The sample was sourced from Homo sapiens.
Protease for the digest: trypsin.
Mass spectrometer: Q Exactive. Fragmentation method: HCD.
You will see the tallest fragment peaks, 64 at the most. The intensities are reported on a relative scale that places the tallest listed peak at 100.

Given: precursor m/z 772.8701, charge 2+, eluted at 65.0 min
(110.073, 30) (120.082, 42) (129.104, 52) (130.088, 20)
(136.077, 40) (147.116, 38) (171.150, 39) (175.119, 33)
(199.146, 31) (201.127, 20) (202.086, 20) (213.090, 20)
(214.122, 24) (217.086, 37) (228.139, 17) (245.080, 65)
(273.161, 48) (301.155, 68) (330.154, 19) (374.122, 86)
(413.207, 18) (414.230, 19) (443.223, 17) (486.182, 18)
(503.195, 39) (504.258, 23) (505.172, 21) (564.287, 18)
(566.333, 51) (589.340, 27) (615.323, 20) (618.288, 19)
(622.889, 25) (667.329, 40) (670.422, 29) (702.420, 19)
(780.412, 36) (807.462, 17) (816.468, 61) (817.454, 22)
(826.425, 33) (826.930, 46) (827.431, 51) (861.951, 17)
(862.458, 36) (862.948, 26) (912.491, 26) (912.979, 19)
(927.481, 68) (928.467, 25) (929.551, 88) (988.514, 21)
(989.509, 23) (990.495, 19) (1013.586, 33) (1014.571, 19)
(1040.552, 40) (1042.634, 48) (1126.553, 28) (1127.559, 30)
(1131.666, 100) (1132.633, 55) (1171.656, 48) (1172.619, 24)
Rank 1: DEEMLFIYGHYK
Confidence: very strong, 99%
Mods: none | Calculated monoisotopic mass: 1543.7017 Da | Mass error: +15.5 ppm | Explained intensity: 30% | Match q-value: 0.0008 | Source protein: Acyl-CoA-binding protein (DBI, P07108) | Position in protein: 22-33 | Protein's organism: Homo sapiens | Termini: one end was not made by the enzyme | Residues the ladder does not order: D1-E2, G9-H10
Assignments:
110.073: imm. H
120.082: imm. F
129.104: y1-H2O
130.088: y1-NH3
136.077: imm. Y
147.116: y1
217.086: a2
245.080: b2
374.122: b3
504.258: y4
505.172: b4
618.288: b10(2+)
667.329: y5
780.412: y6
927.481: y7
1040.552: y8